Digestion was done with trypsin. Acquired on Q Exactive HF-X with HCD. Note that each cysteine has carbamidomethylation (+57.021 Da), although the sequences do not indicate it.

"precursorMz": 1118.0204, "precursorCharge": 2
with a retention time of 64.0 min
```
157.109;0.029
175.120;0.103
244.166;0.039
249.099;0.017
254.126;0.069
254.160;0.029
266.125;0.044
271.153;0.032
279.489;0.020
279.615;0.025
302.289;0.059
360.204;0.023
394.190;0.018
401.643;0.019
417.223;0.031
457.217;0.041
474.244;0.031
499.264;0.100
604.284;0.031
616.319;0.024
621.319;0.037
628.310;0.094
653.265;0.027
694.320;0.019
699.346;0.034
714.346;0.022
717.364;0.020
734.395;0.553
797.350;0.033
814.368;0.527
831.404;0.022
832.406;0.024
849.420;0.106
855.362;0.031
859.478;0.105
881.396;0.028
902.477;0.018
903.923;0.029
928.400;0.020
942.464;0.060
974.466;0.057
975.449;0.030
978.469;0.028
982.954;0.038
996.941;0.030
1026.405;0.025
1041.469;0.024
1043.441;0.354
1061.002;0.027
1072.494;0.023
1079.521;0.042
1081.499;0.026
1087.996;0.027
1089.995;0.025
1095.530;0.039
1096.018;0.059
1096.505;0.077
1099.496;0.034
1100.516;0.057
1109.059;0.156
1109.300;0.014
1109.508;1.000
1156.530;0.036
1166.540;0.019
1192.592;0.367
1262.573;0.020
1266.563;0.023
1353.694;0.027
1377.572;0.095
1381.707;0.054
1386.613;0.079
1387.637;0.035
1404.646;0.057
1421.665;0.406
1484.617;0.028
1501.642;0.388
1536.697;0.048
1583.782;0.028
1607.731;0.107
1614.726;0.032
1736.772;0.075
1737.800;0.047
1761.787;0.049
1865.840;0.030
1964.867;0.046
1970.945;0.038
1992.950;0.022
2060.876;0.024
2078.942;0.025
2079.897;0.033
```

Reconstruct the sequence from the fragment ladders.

Given a precursor m/z of 1118.0204 and a charge of 2+, the neutral mass equals 2234.026 Da.

Beginning at water plus a proton (19.018), read the y ions from the C-terminus:
y1 175.120: +156.102 = R
y? 360.204: +185.084 = a mass that would fit A + N, or G + Q
y? 417.223: +57.019 = G
y? 474.244: +57.021 = G
y? 621.319: +147.075 = F
y? 734.395: +113.076 = L/I
y? 849.420: +115.025 = D
y? 978.469: +129.049 = E
y? 1079.521: +101.052 = T
y? 1192.592: +113.071 = L/I
y? 1421.665: +229.073 = a mass that would fit D + N
y? 1536.697: +115.032 = D
y? 1607.731: +71.034 = A
y? 1736.772: +129.041 = E
y? 1964.867: +228.095 = a mass that would fit D + L/I, or E + V, or M + P, or N + N
Interval from the last y ion to the full peptide (MH+): 270.17 = a gap, not read here

Beginning at a proton (1.007), read the b ions from the N-terminus:
b2 271.153: +270.146 = a mass that would fit N + R
b4 499.264: +228.111 = a mass that would fit D + L/I, or E + V, or M + P
b5 628.310: +129.046 = E
b6 699.346: +71.036 = A
b7 814.368: +115.022 = D
b8 928.400: +114.032 = N
b9 1043.441: +115.041 = D
b10 1156.530: +113.089 = L/I
b12 1386.613: +230.083 = a mass that would fit E + T
b13 1501.642: +115.029 = D
b14 1614.726: +113.084 = L/I
b15 1761.787: +147.061 = F

These singly charged ions give only part of the sequence: (270.146 Da)(228.111 Da)EADNDLTEDLFGG(185.084 Da)R. L is written for L/I.

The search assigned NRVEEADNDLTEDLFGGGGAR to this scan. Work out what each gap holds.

NR accounts for the 270.146 gap (calc. 270.144).
VE accounts for the 228.111 gap (calc. 228.111).
GGA accounts for the 185.084 gap (calc. 185.080).
Peptide mass: 2234.020 Da (calculated).

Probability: 99%
Fragment annotation: {"1109.508": "prec-NH3^2+", "734.395": "y(8)", "814.368": "b(7)", "1421.665": "y(14)", "1501.642": "b(13)", "1192.592": "y(12)", "1043.441": "b(9)", "1607.731": "y(16)", "849.420": "y(9)", "175.120": "y(1)", "499.264": "b(4)", "628.310": "b(5)", "1386.613": "b(12)", "1736.772": "y(17)", "254.126": "b(2)-NH3", "1404.646": "y(14)-NH3", "1761.787": "b(15)", "1536.697": "y(15)", "1964.867": "y(19)", "1079.521": "y(11)", "457.217": "y(6)-NH3", "982.954": "y(19)^2+", "621.319": "y(7)", "1156.530": "b(10)", "699.346": "b(6)", "797.350": "b(7)-NH3", "1614.726": "b(14)", "271.153": "b(2)", "417.223": "y(5)", "474.244": "y(6)", "604.284": "y(7)-NH3", "1865.840": "y(18)", "157.109": "y(1)-H2O", "978.469": "y(10)", "881.396": "b(15)^2+", "1484.617": "b(13)-NH3", "1061.002": "y(20)^2+", "1026.405": "b(9)-NH3", "2060.876": "b(20)", "832.406": "y(9)-NH3", "360.204": "y(4)", "831.404": "y(9)-H2O", "928.400": "b(8)", "717.364": "y(8)-NH3"}